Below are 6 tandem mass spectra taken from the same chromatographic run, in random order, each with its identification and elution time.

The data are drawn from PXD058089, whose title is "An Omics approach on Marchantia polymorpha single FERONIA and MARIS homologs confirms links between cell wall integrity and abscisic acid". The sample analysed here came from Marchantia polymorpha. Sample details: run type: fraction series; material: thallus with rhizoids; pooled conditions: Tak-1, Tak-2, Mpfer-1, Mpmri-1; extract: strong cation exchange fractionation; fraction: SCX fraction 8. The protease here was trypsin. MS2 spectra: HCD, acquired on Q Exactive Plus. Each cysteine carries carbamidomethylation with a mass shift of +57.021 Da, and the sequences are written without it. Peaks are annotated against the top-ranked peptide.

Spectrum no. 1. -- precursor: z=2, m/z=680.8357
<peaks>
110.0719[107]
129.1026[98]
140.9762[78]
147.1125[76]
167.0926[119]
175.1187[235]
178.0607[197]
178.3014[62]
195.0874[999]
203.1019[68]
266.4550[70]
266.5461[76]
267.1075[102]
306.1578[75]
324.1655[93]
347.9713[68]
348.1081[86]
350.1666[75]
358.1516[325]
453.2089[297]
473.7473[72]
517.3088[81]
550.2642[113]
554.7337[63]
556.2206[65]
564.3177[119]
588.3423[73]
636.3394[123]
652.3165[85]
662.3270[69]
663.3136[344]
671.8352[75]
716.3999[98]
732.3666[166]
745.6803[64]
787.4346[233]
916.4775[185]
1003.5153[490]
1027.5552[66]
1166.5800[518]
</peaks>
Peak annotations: 175.12 -> y1 +R; 517.31 -> y5; 588.34 -> y6 +A; 716.40 -> y7 +Q; 787.43 -> y8 +A; 916.48 -> y9 +E; 1003.52 -> y10 +S; 1166.58 -> y11 +Y; 652.32 -> y12++ +H; 195.09 -> b2 +GH; 358.15 -> b3 +Y; 556.22 -> b5-H2O; 167.09 -> a2; 671.84 -> p-H2O++; 110.07 -> H immonium
Top candidate: GHYSEAQASAAIR
How sure: 99%
tR = 30.7 min

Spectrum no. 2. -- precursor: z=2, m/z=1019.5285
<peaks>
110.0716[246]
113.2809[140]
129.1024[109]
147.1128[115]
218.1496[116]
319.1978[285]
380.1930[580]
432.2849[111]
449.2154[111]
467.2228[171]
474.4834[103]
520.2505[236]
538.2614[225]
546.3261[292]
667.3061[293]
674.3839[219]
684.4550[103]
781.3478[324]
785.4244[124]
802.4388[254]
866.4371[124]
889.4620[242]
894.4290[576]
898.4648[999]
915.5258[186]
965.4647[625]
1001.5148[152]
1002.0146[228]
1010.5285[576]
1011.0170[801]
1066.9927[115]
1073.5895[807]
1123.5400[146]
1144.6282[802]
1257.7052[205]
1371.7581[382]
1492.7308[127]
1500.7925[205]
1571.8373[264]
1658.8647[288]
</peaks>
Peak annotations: 147.11 -> y1 +K; 218.15 -> y2 +A; 319.20 -> y3 +T; 432.28 -> y4 +L; 546.33 -> y6 +GG; 674.38 -> y7 +Q; 802.44 -> y8 +Q; 915.53 -> y9 +I; 1073.59 -> y11 +GT; 1144.63 -> y12 +A; 1257.71 -> y13 +L; 1371.76 -> y14 +N; 1500.79 -> y15 +E; 1571.84 -> y16 +A; 1658.86 -> y17 +S; 898.46 -> y18++ +H; 380.19 -> b3 +LEH; 467.22 -> b4 +S; 538.26 -> b5 +A; 667.31 -> b6 +E; 781.35 -> b7 +N; 894.43 -> b8 +L; 965.46 -> b9 +A; 1123.54 -> b11 +GT; 1492.73 -> b14 +IQQ; 129.10 -> y1-H2O; 785.42 -> y8-NH3; 889.46 -> y18-H2O++; 449.22 -> b4-H2O; 520.25 -> b5-H2O; 866.44 -> a8; 1010.53 -> p-H2O++; 1011.02 -> p-NH3++; 110.07 -> H immonium
Top candidate: LEHSAENLAGTIQQGGLTAK
How sure: 99%
tR = 64.1 min

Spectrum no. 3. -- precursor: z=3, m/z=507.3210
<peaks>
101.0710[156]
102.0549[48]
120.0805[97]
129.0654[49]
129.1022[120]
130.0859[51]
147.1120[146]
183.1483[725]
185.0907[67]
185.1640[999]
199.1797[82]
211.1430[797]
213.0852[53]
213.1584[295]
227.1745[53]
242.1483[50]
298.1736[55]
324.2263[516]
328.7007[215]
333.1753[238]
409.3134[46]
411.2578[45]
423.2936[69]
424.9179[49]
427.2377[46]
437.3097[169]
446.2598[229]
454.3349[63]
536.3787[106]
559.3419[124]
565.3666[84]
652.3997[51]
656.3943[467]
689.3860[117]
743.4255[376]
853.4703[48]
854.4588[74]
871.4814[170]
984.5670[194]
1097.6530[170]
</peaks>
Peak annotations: 147.11 -> y1 +K; 333.18 -> y3 +GE; 446.26 -> y4 +I; 559.34 -> y5 +L; 656.39 -> y6 +P; 328.70 -> y6++; 743.43 -> y7 +S; 871.48 -> y8 +Q; 984.57 -> y9 +L; 1097.65 -> y10 +I; 213.16 -> b2 +VI; 423.29 -> b4 +PI; 536.38 -> b5 +I; 129.10 -> y1-H2O; 130.09 -> y1-NH3; 853.47 -> y8-H2O; 854.46 -> y8-NH3; 427.24 -> y8-H2O++; 185.16 -> a2; 183.15 -> IP-CO internal; 185.09 -> SP internal; 199.18 -> II-CO internal; 211.14 -> IP internal; 227.17 -> II internal; 242.15 -> LQ internal; 298.17 -> SPL internal; 324.23 -> IPI internal; 411.26 -> SPLI internal; 437.31 -> IPII internal; 565.37 -> PIILQ internal; 652.40 -> PIILQS internal; 101.07 -> Q immonium; 102.05 -> E immonium
Top candidate: VIPIILQSPLIGEK
How sure: 99%
tR = 90.5 min

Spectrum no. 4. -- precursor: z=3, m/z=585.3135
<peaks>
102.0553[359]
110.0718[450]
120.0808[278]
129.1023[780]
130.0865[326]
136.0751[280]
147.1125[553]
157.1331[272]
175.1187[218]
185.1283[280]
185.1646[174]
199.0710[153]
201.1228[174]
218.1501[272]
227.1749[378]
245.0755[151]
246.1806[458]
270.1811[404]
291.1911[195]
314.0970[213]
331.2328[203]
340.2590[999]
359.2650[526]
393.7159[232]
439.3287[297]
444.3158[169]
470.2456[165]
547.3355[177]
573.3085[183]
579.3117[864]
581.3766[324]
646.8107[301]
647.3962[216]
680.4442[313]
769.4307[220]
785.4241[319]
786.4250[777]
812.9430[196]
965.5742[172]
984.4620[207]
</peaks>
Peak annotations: 147.11 -> y1 +K; 218.15 -> y2 +A; 331.23 -> y3 +L; 444.32 -> y4 +I; 581.38 -> y5 +H; 291.19 -> y5++; 680.44 -> y6 +V; 965.57 -> y9 +EGV; 547.34 -> y10++ +K; 647.40 -> y12++ +SI; 769.43 -> y14++ +DE; 812.94 -> y15++ +S; 129.10 -> y1-H2O; 130.09 -> y1-NH3; 201.12 -> y2-NH3; 199.07 -> b2-H2O; 314.10 -> b3-H2O; 646.81 -> b12-H2O++; 102.06 -> a1; 579.31 -> p-H2O+++; 157.13 -> LA-CO internal; 185.13 -> LA internal; 227.17 -> IL internal; 245.08 -> DE internal; 110.07 -> H immonium
Top candidate: ESDESIKEGVVHILAK
How sure: 99%
tR = 70.0 min

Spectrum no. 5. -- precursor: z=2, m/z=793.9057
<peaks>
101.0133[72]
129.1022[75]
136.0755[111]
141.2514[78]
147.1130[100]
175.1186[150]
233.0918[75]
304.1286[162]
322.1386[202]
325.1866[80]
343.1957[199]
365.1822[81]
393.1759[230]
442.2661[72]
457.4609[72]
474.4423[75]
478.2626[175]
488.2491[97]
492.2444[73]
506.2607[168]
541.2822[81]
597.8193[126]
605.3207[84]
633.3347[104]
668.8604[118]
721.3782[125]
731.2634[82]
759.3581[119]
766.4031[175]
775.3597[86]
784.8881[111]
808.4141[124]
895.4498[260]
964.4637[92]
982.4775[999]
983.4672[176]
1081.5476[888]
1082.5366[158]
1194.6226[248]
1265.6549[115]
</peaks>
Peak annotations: 147.11 -> y1 +K; 721.38 -> y8; 808.41 -> y9 +S; 895.45 -> y10 +S; 982.48 -> y11 +S; 1081.55 -> y12 +V; 541.28 -> y12++; 1194.62 -> y13 +L; 597.82 -> y13++; 1265.65 -> y14 +A; 633.33 -> y14++; 668.86 -> y15++ +A; 322.14 -> b3 +YSA; 393.18 -> b4 +A; 506.26 -> b5 +L; 605.32 -> b6 +V; 129.10 -> y1-H2O; 964.46 -> y11-H2O; 233.09 -> b2-H2O; 304.13 -> b3-H2O; 488.25 -> b5-H2O; 365.18 -> a4; 478.26 -> a5; 784.89 -> p-H2O++; 343.20 -> SAAL internal; 136.08 -> Y immonium
Top candidate: YSAALVSSSTGGSSGKK
How sure: 99%
tR = 30.6 min

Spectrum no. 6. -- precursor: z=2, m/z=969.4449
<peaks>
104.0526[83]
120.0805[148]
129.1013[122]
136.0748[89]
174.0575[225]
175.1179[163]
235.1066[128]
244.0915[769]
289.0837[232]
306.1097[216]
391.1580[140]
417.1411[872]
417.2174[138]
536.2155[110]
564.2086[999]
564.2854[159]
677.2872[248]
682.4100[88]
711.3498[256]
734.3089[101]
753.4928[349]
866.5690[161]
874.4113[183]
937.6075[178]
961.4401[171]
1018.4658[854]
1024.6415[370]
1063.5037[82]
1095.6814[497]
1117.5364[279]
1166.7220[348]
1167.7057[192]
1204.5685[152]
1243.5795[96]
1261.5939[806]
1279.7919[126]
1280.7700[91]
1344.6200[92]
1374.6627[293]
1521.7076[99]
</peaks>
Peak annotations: 175.12 -> y1 +R; 417.22 -> y3 +NQ; 564.29 -> y4 +F; 711.35 -> y5 +F; 874.41 -> y6 +Y; 961.44 -> y7 +S; 1018.47 -> y8 +G; 1117.54 -> y9 +V; 1204.57 -> y10 +S; 1261.59 -> y11 +G; 1374.66 -> y12 +L; 174.06 -> b1 +(ac)-M; 289.08 -> b2 +D; 417.14 -> b3 +Q; 564.21 -> b4 +F; 677.29 -> b5 +L; 734.31 -> b6 +G; 1243.58 -> y11-H2O; 536.22 -> a4; 244.09 -> DQ internal; 391.16 -> DQF internal; 104.05 -> M immonium; 120.08 -> F immonium; 136.07 -> Y immonium
Top candidate: (ac)-MDQFLGSVGSYFFNQR
How sure: 99%
tR = 101.0 min